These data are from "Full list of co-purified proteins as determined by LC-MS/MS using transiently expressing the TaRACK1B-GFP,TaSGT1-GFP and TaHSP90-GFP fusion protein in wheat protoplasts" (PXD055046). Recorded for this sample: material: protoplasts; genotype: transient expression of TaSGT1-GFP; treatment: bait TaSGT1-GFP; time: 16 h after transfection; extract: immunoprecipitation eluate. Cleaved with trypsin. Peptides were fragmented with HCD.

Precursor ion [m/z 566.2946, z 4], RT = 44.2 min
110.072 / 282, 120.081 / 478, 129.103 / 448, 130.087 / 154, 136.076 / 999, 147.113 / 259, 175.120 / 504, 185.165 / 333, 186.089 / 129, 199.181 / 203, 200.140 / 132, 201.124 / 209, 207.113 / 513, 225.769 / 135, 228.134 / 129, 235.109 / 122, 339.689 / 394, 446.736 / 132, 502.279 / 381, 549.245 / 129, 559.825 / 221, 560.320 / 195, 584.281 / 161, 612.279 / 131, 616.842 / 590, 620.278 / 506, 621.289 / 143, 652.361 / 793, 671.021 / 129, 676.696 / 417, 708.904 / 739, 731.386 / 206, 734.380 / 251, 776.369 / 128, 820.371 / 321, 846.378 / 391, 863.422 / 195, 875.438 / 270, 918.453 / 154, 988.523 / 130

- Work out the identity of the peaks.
  175.120 -> y1 +R, 339.689 -> y5^2+, 446.736 -> y7^2+ +VD, 559.825 -> y9^2+ +LI, 616.842 -> y10^2+ +N, 652.361 -> y11^2+ +A, 708.904 -> y12^2+ +L, 676.696 -> y17^3+, 235.109 -> b2 +AY, 620.278 -> b5 +DRN, 846.378 -> b7 +PE, 776.369 -> y6-NH3, 875.438 -> y7-NH3, 988.523 -> y8-NH3, 207.113 -> a2, 186.089 -> internal-AN, 200.140 -> internal-NL-CO, 228.134 -> internal-NL, 549.245 -> internal-YDRN, 120.081 -> F immonium, 136.076 -> Y immonium

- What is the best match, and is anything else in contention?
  {"AYDRNPELANLIVDREFAR": 0.99}